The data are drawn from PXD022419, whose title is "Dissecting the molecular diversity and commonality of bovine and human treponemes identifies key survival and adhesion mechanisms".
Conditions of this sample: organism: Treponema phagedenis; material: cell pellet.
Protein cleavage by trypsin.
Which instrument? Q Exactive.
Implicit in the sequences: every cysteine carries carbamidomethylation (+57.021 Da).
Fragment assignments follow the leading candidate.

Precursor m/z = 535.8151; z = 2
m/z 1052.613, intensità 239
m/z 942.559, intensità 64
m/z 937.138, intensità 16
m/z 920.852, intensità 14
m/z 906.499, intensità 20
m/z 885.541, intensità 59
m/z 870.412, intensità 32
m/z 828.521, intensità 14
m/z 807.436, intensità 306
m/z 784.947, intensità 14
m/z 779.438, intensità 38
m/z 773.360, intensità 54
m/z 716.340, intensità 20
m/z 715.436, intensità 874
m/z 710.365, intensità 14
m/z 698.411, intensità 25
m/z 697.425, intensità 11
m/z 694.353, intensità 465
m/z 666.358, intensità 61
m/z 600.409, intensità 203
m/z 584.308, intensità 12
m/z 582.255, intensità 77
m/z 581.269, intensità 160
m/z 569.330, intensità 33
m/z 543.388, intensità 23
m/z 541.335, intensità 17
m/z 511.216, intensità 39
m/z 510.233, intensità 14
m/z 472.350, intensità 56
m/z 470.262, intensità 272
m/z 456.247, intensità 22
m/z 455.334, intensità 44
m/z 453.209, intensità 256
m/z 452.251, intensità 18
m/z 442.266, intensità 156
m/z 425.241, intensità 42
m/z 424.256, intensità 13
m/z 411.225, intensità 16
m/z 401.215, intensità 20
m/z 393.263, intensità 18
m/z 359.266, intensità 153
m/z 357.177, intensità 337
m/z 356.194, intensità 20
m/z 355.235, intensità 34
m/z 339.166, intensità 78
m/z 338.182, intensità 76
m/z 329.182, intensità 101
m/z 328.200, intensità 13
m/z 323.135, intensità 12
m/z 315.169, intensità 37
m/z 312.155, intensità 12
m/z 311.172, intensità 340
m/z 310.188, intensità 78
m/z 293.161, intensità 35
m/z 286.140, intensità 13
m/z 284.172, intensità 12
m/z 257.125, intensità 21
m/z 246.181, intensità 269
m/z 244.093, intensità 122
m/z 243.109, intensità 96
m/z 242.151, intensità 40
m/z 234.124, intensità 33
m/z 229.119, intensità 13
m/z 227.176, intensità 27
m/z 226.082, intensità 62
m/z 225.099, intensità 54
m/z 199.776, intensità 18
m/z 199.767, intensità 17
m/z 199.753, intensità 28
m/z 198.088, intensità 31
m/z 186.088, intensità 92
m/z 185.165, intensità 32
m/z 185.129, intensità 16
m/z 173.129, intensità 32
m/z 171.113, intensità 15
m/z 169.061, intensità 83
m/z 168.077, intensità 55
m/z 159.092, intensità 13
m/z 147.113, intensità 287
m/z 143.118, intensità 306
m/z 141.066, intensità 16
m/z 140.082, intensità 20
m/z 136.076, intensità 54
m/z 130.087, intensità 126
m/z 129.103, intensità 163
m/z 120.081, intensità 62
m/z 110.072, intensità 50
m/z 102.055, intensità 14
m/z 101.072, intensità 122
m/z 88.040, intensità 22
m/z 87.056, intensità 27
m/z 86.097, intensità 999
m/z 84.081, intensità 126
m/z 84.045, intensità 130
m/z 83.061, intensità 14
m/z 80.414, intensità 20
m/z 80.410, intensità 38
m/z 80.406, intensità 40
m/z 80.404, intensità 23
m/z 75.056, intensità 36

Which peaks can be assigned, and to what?
147.113 -> y1, 246.181 -> y2, 359.266 -> y3, 472.350 -> y4, 543.388 -> y5, 600.409 -> y6, 715.436 -> y7, 828.521 -> y8, 885.541 -> y9, 942.559 -> y10, 186.088 -> b2, 243.109 -> b3, 356.194 -> b4, 129.103 -> y1-H2O, 130.087 -> y1-NH3, 698.411 -> y7-NH3, 168.077 -> b2-H2O, 169.061 -> b2-NH3, 225.099 -> b3-H2O, 226.082 -> b3-NH3, 338.182 -> b4-H2O, 339.166 -> b4-NH3, 453.209 -> b5-H2O, 510.233 -> b6-H2O, 511.216 -> b6-NH3, 581.269 -> b7-H2O, 582.255 -> b7-NH3, 694.353 -> b8-H2O, 807.436 -> b9-H2O, 906.499 -> b10-H2O, 101.072 -> a1, 328.200 -> a4, 143.118 -> GI-CO internal, 171.113 -> GI internal, 185.129 -> AL internal, 227.176 -> LI internal, 229.119 -> IN(deam) internal, 242.151 -> GAL internal, 244.093 -> N(deam)GA internal, 286.140 -> GIN(deam) internal, 355.235 -> GALI internal, 357.177 -> IN(deam)GA internal, 84.045 -> immonium Q-NH3, 84.081 -> immonium K-NH3, 86.097 -> immonium L/I

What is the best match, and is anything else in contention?
QGGIN(deam)GALIVK (prob. 99%)

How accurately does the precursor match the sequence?
+2.3 ppm, based on a calculated m/z of 535.8139.